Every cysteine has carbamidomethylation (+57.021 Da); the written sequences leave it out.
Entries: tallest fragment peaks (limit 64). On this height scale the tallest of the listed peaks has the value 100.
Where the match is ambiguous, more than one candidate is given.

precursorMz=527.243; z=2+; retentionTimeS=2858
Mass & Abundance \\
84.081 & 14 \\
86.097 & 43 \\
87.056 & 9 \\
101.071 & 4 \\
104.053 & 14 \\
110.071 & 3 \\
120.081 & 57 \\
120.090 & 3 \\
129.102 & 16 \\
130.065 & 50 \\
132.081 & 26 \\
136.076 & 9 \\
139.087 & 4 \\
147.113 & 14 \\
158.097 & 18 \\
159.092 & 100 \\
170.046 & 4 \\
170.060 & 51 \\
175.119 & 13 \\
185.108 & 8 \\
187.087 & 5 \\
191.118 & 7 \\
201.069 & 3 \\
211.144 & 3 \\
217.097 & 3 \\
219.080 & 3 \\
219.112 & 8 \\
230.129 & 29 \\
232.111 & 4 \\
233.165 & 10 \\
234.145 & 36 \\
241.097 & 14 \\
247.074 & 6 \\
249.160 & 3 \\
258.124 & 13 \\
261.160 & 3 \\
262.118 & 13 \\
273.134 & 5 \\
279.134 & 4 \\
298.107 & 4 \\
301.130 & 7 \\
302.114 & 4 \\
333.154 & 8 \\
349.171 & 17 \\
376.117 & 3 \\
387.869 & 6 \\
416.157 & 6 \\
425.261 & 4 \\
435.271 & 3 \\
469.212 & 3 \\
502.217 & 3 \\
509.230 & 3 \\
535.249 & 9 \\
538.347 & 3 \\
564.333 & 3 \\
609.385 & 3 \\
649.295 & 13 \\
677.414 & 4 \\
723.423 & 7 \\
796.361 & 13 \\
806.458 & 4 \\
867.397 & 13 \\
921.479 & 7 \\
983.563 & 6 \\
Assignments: y1 = 147.113, y2 = 234.145, y3 = 349.171, y4 = 535.249, y5 = 649.295, y6 = 796.361, y7 = 867.397, b2 = 258.124, y1-18 = 129.102, a2 = 230.129, int AF-28 = 191.118, int AF = 219.112, int FN = 262.118, int NW-28 = 273.134, int NW = 301.130, int WD = 302.114, int AFN = 333.154, int NWD = 416.157, immonium K-17 = 84.081, immonium N = 87.056, immonium F = 120.081, immonium W = 159.092
Peptide matches:
* WAFNWDSK (confidence 99%)
Formula: C51H64N12O13
Bond coverage: 7 of 7
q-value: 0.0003
Protein match: Hyaluronidase (HYAL1, A0A8C0N557)

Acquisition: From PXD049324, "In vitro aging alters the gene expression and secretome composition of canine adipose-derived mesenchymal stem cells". The sample analysed here came from Canis lupus familiaris. 48 h serum-free DMEM conditioned medium; TCA/deoxycholate precipitation, DTT/IAA, trypsin digestion; EASY-nLC 1200 C18 2 h gradient; Q Exactive Plus DDA top-12. Sample details: strain: adipose-derived mesenchymal stem cells; material: secretome (conditioned culture medium); health: healthy donor; medium: serum-free DMEM low glucose, 48 h; extract: TCA/deoxycholate protein precipitation, trypsin digest. The peptides come from proteins digested with trypsin. The measurements were made on Q Exactive Plus.